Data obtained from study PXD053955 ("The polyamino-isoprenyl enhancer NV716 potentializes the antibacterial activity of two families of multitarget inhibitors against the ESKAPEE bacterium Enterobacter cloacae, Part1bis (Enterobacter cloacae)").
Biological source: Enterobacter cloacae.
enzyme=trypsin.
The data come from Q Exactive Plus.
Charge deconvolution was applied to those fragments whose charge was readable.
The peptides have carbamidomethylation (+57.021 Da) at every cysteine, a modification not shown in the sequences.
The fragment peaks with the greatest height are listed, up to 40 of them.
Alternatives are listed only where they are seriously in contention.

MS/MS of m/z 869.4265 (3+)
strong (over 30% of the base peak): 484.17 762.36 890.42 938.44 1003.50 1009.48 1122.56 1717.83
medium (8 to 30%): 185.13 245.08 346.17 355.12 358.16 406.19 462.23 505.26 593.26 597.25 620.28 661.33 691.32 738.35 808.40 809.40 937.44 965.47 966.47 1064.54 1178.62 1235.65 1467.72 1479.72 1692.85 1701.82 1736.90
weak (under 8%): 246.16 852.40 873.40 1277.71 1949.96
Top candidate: not identified